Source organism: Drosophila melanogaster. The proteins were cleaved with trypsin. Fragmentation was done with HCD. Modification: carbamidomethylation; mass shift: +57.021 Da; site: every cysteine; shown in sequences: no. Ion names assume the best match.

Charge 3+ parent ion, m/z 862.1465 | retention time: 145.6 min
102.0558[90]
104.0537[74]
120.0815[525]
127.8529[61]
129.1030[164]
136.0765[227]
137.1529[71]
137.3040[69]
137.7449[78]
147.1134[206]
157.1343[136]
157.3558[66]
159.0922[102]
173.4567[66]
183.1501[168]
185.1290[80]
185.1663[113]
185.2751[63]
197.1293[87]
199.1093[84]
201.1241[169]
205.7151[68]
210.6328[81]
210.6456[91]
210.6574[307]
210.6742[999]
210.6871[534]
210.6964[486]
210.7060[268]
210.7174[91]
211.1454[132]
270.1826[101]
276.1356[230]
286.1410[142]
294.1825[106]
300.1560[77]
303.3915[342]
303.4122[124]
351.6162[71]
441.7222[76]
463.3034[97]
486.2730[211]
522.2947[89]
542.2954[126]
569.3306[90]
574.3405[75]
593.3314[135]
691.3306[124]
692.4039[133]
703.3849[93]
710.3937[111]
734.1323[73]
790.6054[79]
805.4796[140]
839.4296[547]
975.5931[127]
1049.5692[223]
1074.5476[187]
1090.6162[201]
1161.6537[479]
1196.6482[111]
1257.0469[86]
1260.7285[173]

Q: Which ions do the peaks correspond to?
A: 147.1134 y1 +K | 294.1825 y2 +F | 522.2947 y4 +DL | 593.3314 y5 +A | 692.4039 y6 +V | 805.4796 y7 +I | 975.5931 y9 +IG | 1090.6162 y10 +D | 1161.6537 y11 +A | 1260.7285 y12 +V | 185.1290 b2 +AI | 542.2954 b5 +NKD | 839.4296 b8 +PEA | 1049.5692 b10 +PI | 1196.6482 b11 +F | 129.1030 y1-H2O | 703.3849 b13-H2O^2 | 157.1343 a2 | 270.1826 internal GIV | 286.1410 internal VAD | 300.1560 internal ADI | 486.2730 internal PIFQ | 102.0558 immonium E | 120.0815 immonium F

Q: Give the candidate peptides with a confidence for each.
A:
1. AINKDPEAPIFQVADIGIVADLFK | 99%